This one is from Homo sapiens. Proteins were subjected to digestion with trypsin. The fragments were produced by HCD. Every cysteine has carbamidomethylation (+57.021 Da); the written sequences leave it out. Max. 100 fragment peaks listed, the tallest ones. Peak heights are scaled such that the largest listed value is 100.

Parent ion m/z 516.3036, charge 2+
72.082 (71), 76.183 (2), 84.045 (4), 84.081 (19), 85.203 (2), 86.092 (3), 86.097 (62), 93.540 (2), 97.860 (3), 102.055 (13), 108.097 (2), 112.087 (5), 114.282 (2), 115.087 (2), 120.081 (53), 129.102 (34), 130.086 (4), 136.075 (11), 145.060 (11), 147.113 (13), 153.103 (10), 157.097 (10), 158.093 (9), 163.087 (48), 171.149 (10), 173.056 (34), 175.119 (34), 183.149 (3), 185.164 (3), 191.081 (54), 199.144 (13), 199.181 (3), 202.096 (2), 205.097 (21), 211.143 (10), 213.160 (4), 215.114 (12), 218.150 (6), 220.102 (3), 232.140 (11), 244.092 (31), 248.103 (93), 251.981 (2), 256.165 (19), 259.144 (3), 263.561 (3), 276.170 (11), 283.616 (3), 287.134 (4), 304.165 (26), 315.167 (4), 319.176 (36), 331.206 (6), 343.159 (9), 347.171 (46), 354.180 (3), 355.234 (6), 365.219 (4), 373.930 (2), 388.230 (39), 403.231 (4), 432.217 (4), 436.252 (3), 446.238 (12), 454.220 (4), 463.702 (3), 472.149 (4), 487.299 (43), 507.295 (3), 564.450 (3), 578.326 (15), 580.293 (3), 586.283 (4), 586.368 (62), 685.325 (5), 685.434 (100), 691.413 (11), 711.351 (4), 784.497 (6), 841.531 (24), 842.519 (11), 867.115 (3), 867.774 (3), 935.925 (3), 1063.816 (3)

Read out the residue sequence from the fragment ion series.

Neutral precursor mass: 1030.593 Da, from m/z 516.3036 at charge 2+.

Beginning at water plus a proton (19.018), read the y ions from the C-terminus:
y1 175.119: +156.101 = R
y2 232.140: +57.021 = G
y3 331.206: +99.066 = V
y4 388.230: +57.024 = G
y5 487.299: +99.069 = V
y6 586.368: +99.069 = V
y7 685.434: +99.066 = V
y8 784.497: +99.063 = V
y9 841.531: +57.034 = G
Remainder from the last y ion to MH+: 190.07 = F with the terminal +43.01

Beginning at a proton (1.007), read the b ions from the N-terminus:
b1 191.081: +190.074 = F with the terminal +43.01
b2 248.103: +57.022 = G
b3 347.171: +99.068 = V
b4 446.238: +99.067 = V

matched_peptide = [+43.0058]-FGVVVVGVGR; calculated_mass = 1030.592 Da.

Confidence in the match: 99%
Fragment assignments: 685.434 = y7 | 248.103 = b2 | 72.082 = Imm-V | 586.368 = y6 | 191.081 = b1 | 120.081 = Imm-F | 163.087 = a1 | 347.171 = b3 | 487.299 = y5 | 388.230 = y4 | 319.176 = a3 | 175.119 = y1 | 129.102 = int(GV-CO) | 841.531 = y9 | 256.165 = int(GVV) | 199.144 = int(VV) | 215.114 = y2-NH3 | 446.238 = b4 | 232.140 = y2 | 171.149 = int(VV-CO) | 157.097 = int(GV) | 158.093 = y1-NH3 | 355.234 = int(GVVV) | 331.206 = y3 | 784.497 = y8 | 112.087 = Imm-R-NH3 | 507.295 = prec-H2O++